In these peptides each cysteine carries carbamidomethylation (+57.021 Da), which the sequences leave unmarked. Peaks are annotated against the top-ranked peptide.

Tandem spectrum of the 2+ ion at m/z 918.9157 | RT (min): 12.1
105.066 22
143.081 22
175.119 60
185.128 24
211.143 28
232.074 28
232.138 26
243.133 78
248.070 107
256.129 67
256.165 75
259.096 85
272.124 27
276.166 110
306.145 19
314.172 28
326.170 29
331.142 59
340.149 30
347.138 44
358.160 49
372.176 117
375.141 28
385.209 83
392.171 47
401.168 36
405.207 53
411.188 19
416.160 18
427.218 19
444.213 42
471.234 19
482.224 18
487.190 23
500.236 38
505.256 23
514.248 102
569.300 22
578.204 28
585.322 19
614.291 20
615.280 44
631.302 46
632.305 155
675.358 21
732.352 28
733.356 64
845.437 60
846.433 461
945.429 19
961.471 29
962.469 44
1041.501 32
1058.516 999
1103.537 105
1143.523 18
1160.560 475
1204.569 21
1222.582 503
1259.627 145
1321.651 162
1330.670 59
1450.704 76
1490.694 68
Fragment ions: 175.119 [y1 +R], 232.138 [y2 +G], 392.171 [y3 +C], 505.256 [y4 +I], 675.358 [y6 +GL], 1103.537 [y10], 1160.560 [y11 +G], 1259.627 [y12 +V], 1330.670 [y13 +A], 1490.694 [y14 +C], 248.070 [b2 +SC], 347.138 [b3 +V], 578.204 [b5 +CA], 375.141 [y3-17], 331.142 [int VCA]
Suggested sequence: SCVCAVGWAGNGLICGR - 80% / SCVCAVGWAGNGILCGR - 20%
These differ only by I and L, which have the same mass.

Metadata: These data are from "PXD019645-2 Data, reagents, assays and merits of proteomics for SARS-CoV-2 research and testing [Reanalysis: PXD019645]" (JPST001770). The study provides deep-scale proteomes of cell lines used in SARS-CoV-2 research (Calu-3, Caco-2, ACE2-transfected A549 and Vero E6) and follows proteome changes in Vero E6 cells on viral infection. It also builds spectral libraries for DIA and PRM assays of SARS-CoV-2 proteins. The digesting enzyme was trypsin. The mass spectrometer used for acquisition was Orbitrap Fusion Lumos.